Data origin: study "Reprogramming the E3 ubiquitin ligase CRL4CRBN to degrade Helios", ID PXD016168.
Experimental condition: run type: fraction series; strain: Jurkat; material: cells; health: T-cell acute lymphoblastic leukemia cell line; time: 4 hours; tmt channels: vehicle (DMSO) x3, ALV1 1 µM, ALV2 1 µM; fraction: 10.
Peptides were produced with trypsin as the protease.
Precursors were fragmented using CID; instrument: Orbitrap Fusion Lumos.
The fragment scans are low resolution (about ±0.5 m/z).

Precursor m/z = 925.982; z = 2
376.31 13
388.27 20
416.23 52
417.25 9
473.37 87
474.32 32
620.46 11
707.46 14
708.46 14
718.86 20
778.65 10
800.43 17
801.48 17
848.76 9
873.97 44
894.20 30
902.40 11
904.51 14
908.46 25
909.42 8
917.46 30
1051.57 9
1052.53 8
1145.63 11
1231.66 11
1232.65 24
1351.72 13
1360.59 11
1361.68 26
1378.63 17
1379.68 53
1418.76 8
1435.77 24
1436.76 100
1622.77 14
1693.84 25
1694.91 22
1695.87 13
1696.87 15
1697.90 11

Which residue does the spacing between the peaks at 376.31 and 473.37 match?
The spacing comes out at 97.06. That corresponds to proline (P), residue mass 97.05.

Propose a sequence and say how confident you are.
[TMT6plex]-GEPGTEEGSASFPK[TMT6plex]
Probability: 99%
Competing matches: none close

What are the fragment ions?
376.31	y1
388.27	a2
416.23	b2
417.25	b2 M+1
473.37	y2
474.32	y2 M+1
620.46	y3
707.46	y4
718.86	y12++
778.65	y5
800.43	b6
904.51	y7-H2O
1051.57	y8
1231.66	b11
1360.59	b12-H2O
1378.63	b12
1418.76	y12-NH3
1435.77	y12

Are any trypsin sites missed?
It has none.

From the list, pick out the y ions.
y1, y2, y3, y4, y5, y8 and y12.

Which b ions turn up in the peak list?
b2, b6, b11 and b12.